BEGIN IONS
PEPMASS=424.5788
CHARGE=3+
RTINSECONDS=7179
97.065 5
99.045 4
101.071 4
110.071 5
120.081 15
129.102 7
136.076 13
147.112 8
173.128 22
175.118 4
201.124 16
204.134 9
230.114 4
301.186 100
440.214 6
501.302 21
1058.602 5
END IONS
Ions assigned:
  147.112 y1 +K
  204.134 y2 +G
  301.186 y3 +P
  501.302 y5 +SL
  230.114 b3 +AGT
  129.102 y1-H2O
  440.214 b5-H2O
  101.071 a2
  173.128 int LS-CO
  201.124 int LS
Candidate peptides:
1. AGTLDLSLSLPGK (prob. 0.90)
Mods: none; Theoretical neutral mass: 1270.7133 Da; Precursor error: +1.0 ppm; Matched intensity: 79%; Bonds covered: 5 of 12; Neutral mass: 1270.715 Da; Order not fixed by the main ion series: A1-T3, L4-L8, S9-L10

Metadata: The proteins had been digested by trypsin. Run on Q Exactive Plus.